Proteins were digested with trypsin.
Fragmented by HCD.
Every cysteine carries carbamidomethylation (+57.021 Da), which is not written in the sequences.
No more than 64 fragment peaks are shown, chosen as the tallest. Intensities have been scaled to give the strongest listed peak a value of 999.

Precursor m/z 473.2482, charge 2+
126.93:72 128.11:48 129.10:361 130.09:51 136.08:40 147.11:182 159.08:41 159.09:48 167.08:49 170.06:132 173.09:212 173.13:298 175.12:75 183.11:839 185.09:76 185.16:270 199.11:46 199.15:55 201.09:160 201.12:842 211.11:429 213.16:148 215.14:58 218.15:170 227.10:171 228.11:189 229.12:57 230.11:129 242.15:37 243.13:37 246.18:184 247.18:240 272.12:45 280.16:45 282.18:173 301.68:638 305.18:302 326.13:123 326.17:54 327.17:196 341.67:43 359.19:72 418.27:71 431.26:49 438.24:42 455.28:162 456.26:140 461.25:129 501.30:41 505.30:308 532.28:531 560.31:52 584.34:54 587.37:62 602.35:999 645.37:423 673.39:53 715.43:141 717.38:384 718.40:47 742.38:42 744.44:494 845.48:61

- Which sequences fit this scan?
  EVDPSLSAK
Certainty: near certain, 99%

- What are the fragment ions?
  147.11 y1
218.15 y2
305.18 y3
418.27 y4
505.30 y5
602.35 y6
301.68 y6^2
717.38 y7
359.19 y7^2
229.12 b2
129.10 y1-18
130.09 y1-17
584.34 y6-18
211.11 b2-18
326.13 b3-18
201.12 a2

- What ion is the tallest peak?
  The peak at m/z 602.35 is the ion y6, which here means the last 6 residues (PSLSAK), charge 1+.